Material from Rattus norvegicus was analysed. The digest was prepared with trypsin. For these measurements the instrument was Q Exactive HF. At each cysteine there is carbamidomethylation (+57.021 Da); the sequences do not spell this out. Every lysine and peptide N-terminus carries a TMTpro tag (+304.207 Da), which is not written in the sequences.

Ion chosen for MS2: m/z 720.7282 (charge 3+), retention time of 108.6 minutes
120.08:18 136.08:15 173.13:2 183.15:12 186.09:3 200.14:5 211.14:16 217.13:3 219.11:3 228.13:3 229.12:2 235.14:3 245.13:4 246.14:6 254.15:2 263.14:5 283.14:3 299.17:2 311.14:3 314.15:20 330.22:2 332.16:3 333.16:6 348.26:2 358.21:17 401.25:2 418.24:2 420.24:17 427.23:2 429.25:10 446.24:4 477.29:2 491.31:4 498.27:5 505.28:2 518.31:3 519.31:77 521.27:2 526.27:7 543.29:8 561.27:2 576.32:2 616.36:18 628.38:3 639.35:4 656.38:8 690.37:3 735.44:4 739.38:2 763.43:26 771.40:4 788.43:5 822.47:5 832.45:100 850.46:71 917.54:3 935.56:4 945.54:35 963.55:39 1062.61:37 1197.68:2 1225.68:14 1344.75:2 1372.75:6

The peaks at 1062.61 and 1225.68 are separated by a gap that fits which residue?
Delta = 163.07; match: tyrosine (Y) (residue mass 163.06).

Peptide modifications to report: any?
None to report.

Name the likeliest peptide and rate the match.
1. DVPFSIVYFPLFANLN (high)

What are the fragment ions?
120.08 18 immonium F
136.08 15 immonium Y
173.13 2 ?
183.15 12 int(PL-CO)
186.09 3 int(AN)
200.14 5 ?
211.14 16 int(PL)
217.13 3 int(PF-CO)
219.11 3 int(FA)
228.13 3 y2-H2O
229.12 2 y2-NH3
235.14 3 int(VY-CO)
245.13 4 int(PF)
246.14 6 y2
254.15 2 ?
263.14 5 int(VY)
283.14 3 int(YF-CO)
299.17 2 int(ANL)
311.14 3 int(YF)
314.15 20 int(PFS-H2O)
330.22 2 ?
332.16 3 int(PFS)
333.16 6 int(FAN)
348.26 2 ?
358.21 17 int(FPL)
401.25 2 ?
418.24 2 ?
420.24 17 b1
427.23 2 ?
429.25 10 int(PLFA)
446.24 4 int(LFAN)
477.29 2 ?
491.31 4 a2
498.27 5 ?
505.28 2 int(FPLF)
518.31 3 ?
519.31 77 b2
521.27 2 int(YFPL)
526.27 7 ?
543.29 8 int(PLFAN)
561.27 2 y5-NH3
576.32 2 ?
616.36 18 b3
628.38 3 ?
639.35 4 ?
656.38 8 int(PLFANL)
690.37 3 ?
735.44 4 a4
739.38 2 ?
763.43 26 b4
771.40 4 y7-NH3
788.43 5 y7
822.47 5 a5
832.45 100 b5-H2O
850.46 71 b5
917.54 3 ?
935.56 4 a6
945.54 35 b6-H2O
963.55 39 b6
1062.61 37 b7
1197.68 2 a8
1225.68 14 b8
1344.75 2 a9
1372.75 6 b9

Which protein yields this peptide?
Mitochondrial glutamate carrier 1 (Slc25a22, A0A0G2K5L2), residues 197 to 212.

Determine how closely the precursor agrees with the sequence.
m/z calculated: 720.7282. Resulting error: 0.0 ppm.